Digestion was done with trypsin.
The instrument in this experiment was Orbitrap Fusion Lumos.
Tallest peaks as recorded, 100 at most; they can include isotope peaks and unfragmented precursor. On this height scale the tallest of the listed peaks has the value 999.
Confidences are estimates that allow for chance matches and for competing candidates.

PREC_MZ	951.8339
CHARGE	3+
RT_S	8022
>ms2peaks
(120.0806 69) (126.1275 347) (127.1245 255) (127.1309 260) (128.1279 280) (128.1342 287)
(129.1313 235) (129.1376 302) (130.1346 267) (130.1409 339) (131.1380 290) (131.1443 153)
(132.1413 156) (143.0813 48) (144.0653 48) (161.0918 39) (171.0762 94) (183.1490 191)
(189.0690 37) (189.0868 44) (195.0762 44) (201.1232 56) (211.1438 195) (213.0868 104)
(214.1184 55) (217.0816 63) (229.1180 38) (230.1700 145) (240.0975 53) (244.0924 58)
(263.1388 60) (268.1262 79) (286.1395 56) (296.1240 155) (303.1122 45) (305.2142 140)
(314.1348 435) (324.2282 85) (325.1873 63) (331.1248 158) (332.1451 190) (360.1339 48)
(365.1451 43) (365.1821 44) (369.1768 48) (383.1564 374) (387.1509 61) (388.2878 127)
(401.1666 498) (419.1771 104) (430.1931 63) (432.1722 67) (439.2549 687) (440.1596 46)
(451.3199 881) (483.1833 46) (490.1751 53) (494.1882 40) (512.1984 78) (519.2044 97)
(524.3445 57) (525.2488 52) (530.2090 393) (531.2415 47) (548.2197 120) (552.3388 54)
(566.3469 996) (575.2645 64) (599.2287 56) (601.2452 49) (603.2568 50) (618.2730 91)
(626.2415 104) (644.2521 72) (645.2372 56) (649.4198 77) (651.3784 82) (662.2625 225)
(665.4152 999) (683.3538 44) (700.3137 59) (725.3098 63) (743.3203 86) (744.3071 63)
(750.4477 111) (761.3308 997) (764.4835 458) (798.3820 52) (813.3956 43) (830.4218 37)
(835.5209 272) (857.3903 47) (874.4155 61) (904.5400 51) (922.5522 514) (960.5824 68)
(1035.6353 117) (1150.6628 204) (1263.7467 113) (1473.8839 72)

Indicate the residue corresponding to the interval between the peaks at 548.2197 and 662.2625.
The interval measures 114.0428 and matches asparagine (N), residue mass 114.0429.

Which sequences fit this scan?
(+42.01)-TSTSENVLFGMGNPLLDISAVVDK(+304.21)
Confidence: 99%

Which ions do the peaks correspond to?
y3 at 665.4152; b7 at 761.3308; y2 at 566.3469; y1 at 451.3199; int. PLLD at 439.2549; y6 at 922.5522; b4-H2O at 401.1666; y4 at 764.4835; b3-H2O at 314.1348; b5-H2O at 530.2090; tag reporter at 126.1275; tag reporter at 130.1409; tag reporter at 129.1376; tag reporter at 131.1380; tag reporter at 128.1342; tag reporter at 128.1279; y5 at 835.5209; tag reporter at 130.1346; tag reporter at 127.1309; tag reporter at 127.1245; tag reporter at 129.1313; b6 at 662.2625; y8 at 1150.6628; int. PL at 211.1438; int. PL-CO at 183.1490; b3 at 332.1451; int. SEN at 331.1248; tag reporter at 132.1413; tag reporter at 131.1443; intact tag at 305.2142; b5 at 548.2197; y7 at 1035.6353; y9 at 1263.7467; b2-H2O at 213.0868; b4 at 419.1771; int. ST-H2O at 171.0762; b7-H2O at 743.3203; int. PLL at 324.2282; y11 at 1473.8839; b6-H2O at 644.2521; imm F at 120.0806; int. TSEN at 432.1722; int. NPL at 325.1873; int. SENV at 430.1931; int. SE at 217.0816; b7-NH3 at 744.3071; b8 at 874.4155; int. EN at 244.0924; b6-NH3 at 645.2372; int. IS at 201.1232; int. NV at 214.1184; int. PLLDI at 552.3388; y6-H2O at 904.5400; b1 at 144.0653; int. GMGN at 360.1339; b8-NH3 at 857.3903; int. MGN at 303.1122; int. ST at 189.0868; int. ST-CO at 161.0918; int. LD at 229.1180; int. GM at 189.0690

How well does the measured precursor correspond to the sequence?
Theoretical m/z 951.8340; mass error -0.1 ppm.

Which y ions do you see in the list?
y1, y2, y3, y4, y5, y6, y7, y8, y9 and y11.